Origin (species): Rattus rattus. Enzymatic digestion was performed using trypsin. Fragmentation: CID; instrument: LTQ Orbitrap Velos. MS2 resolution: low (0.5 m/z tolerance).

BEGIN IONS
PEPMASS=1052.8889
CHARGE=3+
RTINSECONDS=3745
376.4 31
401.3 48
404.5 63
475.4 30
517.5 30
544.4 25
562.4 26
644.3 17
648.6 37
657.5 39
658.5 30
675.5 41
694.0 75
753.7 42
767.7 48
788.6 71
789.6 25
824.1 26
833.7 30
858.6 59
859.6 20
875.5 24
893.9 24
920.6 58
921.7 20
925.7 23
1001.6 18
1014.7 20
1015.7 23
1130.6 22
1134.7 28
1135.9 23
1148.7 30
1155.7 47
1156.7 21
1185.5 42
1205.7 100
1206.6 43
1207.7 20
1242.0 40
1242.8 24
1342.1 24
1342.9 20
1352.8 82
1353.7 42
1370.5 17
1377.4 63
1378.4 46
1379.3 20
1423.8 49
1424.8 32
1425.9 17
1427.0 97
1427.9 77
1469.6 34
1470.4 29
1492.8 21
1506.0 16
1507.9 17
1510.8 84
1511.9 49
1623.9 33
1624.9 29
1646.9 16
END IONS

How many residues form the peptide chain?
Length: 23 residues.

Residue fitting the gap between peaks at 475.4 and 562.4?
A gap of 87.0 fits serine (S), residue mass 87.0.

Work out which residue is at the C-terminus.
It is arginine (R).

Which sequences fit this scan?
* [iTRAQ8plex]-VASILHDDC[Carbamidomethyl]AFLSAFGDLSK[iTRAQ8plex]PER (99%)

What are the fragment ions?
1205.7: y(8), 1510.8: y(11), 1352.8: y(9), 694.0: b(10)^2, 788.6: b(5), 404.5: b(1), 1377.4: y(22)^2, 858.6: b(13)-H2O^2, 920.6: y(5), 1511.9: y(11) iso1, 1423.8: y(10), 767.7: b(11)^2, 401.3: y(3), 1155.7: b(8), 1206.6: y(8) iso1, 1353.7: y(9) iso1, 1185.5: y(18)^2, 675.5: b(4), 1242.0: y(19)^2, 657.5: b(4)-H2O, 1623.9: y(12), 1424.8: y(10) iso1, 376.4: a(1), 833.7: y(4), 1148.7: y(7), 517.5: y(6)^2, 475.4: b(2), 1624.9: y(12) iso1, 562.4: b(3), 824.1: b(12)^2, 544.4: b(3)-H2O, 789.6: b(5) iso1, 1342.1: y(21)^2, 893.9: b(14)-H2O^2, 1015.7: y(6)-H2O, 925.7: b(6), 1130.6: y(7)-H2O, 1156.7: b(8) iso1, 1001.6: y(15)^2, 1646.9: b(12)

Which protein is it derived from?
Endoplasmic reticulum resident protein 44 (Erp44, A6KJF6, Rattus norvegicus), residues 181 to 203.

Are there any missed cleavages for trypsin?
Zero.

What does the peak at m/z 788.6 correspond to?
Ion b(5) is the peak at m/z 788.6: the first 5 residues (VASIL), charge 1+.

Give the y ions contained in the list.
y3, y4, y5, y6, y7, y8, y9, y10, y11, y12, y15, y18, y19, y21 and y22.